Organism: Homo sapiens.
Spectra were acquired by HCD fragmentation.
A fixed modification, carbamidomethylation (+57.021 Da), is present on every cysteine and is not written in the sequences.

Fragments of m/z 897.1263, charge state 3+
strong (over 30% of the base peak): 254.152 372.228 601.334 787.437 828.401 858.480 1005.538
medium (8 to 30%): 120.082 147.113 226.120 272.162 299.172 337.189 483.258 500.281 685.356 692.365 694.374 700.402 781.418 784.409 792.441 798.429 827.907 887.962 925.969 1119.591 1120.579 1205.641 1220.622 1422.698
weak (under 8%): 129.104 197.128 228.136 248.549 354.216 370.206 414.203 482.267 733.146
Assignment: GTLLDANLQNSLDNTNFASVTQPQK
Conf.: 99%
Mods: none
Calculated monoisotopic mass: 2688.3355 Da
Error: +8.0 ppm
Bond coverage: 13 of 24
Protein: AP-5 complex subunit mu-1 (AP5M1, Q9H0R1)
What each peak is:
| m/z | ion |
|---|---|
| 120.08 | imm. F |
| 129.10 | y1-H2O |
| 147.11 | y1 |
| 226.12 | QP internal |
| 228.14 | NL internal |
| 254.15 | b3-H2O |
| 272.16 | b3 |
| 299.17 | ANL internal |
| 354.22 | y3-H2O |
| 372.23 | y3 |
| 414.20 | LDAN internal |
| 482.27 | b5-H2O |
| 483.26 | y4-NH3 |
| 500.28 | b5 |
| 601.33 | y5 |
| 685.36 | b7 |
| 700.40 | y6 |
| 781.42 | b8-NH3 |
| 787.44 | y7 |
| 798.43 | b8 |
| 858.48 | y8 |
| 1005.54 | y9 |
| 1119.59 | y10 |
| 1220.62 | y11 |